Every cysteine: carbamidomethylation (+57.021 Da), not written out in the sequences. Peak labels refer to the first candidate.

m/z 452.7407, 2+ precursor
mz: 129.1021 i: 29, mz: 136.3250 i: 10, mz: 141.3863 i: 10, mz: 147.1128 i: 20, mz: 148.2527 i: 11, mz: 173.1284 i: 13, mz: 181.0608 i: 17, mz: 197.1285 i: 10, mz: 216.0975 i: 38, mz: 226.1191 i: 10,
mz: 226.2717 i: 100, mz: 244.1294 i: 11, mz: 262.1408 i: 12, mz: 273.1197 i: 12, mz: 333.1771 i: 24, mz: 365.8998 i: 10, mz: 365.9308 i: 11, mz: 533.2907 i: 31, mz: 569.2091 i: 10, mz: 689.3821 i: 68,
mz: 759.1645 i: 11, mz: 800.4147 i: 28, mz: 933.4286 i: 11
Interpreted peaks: 147.1128 is y1 +K; 262.1408 is y2 +D; 333.1771 is y3 +A; 533.2907 is y5 +SI; 689.3821 is y7 +GV; 216.0975 is b2 +SQ; 273.1197 is b3 +G; 129.1021 is y1-H2O; 244.1294 is y2-H2O; 800.4147 is y8-NH3
Rank 1: SQGVSIADK [99%]
Modifications: none
Theoretical neutral mass: 903.4662 Da
Precursor error: +0.8 ppm
Share of listed intensity explained: 54%
Cleavages seen: 6 of 8
From protein: DNA-directed RNA polymerase subunit beta'' (rpoC2, Q7PCJ6)
Location: 2828-2836
Protein's organism: Chlamydomonas reinhardtii
Observed mass: 903.467 Da

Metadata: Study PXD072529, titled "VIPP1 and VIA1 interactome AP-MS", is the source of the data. The study covers Synechocystis sp. PCC 6803 and Chlamydomonas reinhardtii. Sample details: extract: co-immunoprecipitation eluate, in-gel trypsin digest. Digestion was done with trypsin. Tandem mass spectra were obtained by HCD.